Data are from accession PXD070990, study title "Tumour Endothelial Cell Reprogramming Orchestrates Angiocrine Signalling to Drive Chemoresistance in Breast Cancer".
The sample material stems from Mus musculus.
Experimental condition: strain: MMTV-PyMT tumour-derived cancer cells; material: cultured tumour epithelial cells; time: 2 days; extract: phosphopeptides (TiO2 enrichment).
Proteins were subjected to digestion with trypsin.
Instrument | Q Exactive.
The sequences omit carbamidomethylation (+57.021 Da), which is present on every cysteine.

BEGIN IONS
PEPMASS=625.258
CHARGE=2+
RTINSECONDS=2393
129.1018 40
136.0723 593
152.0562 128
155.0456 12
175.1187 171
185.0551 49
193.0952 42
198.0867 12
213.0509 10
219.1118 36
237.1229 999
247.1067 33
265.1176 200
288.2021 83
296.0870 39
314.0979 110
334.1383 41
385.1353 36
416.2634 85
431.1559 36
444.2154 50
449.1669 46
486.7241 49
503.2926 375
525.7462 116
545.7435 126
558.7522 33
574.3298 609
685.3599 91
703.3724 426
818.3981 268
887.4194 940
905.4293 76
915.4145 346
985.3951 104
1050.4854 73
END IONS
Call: TYS[Phospho]DEASQLR
Confidence: very high
PTMs: phosphorylation on S3
Molecular formula: C48H77N14O23P
Share of listed intensity explained: 73%
Cleavages seen: 8 of 9
Protein match: Rab11 family-interacting protein 5 (Rab11fip5, Q8R361)
Position in protein: 305-314
Precursor neutral mass: 1248.501 Da
Interpreted peaks:
y1	175.12
a2	237.12
b2-H2O	247.11
b2	265.12
y2	288.20
b3-H3PO4	334.14
y3	416.26
y8-H3PO4^2+	444.22
b4-H3PO4	449.17
y4	503.29
y9-H3PO4^2+	525.75
y5	574.33
y6-H2O	685.36
y6	703.37
y7	818.40
y8-H3PO4	887.42
y8	985.40
y9-H3PO4	1050.49